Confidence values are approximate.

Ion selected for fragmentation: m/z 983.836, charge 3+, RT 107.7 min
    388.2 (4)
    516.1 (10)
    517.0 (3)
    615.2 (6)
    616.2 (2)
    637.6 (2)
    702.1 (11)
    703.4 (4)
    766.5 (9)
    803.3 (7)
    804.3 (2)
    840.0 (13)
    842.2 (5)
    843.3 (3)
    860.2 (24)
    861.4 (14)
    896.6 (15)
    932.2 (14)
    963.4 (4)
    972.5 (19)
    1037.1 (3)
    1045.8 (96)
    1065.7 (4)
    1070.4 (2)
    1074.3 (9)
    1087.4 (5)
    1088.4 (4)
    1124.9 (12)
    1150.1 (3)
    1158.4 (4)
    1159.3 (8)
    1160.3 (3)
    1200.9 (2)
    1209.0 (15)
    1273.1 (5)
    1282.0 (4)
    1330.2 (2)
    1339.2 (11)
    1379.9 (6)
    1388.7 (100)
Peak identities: y3 at 388.2, y4 at 516.1, y5 at 615.2, y6 at 702.1, y7 at 803.3, y8 at 860.2, y10 at 1087.4, b12^2 at 766.5, b13^2 at 840.0, b14^2 at 896.6, b15^2 at 932.2, b17^2 at 1045.8, b18^2 at 1074.3, b19^2 at 1124.9, y8-H2O at 842.2, y10-NH3 at 1070.4, b21-H2O^2 or b21-NH3^2 at 1209.0, y4 iso1 at 517.0, y7 iso1 at 804.3, y10 iso1 at 1088.4
Proposed peptides:
* [+229.1629]-MGSENLNGQLEEFLANIGTSVQNVR: 90%
PTMs: a TMT 6/10/11-plex tag on the N-terminus
Calculated monoisotopic mass: 2948.4865 Da
Bond coverage: 10 of 24
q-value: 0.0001
From protein: DCC-interacting protein 13-alpha (Appl1, Q8K3H0)
Organism: Mus musculus
Observed mass: 2948.486 Da
Order not fixed by the main ion series: M1-E12, N16-I17, N23-R25

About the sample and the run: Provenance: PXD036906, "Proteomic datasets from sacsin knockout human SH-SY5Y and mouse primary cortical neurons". Biological source: Mus musculus. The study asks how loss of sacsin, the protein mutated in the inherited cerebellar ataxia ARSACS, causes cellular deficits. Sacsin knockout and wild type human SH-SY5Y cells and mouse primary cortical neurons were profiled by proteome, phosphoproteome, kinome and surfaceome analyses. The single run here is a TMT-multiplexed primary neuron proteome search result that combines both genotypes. Cleaved with trypsin. Ions fragmented via CID. Low-resolution MS/MS; allow 0.5 m/z on fragment masses.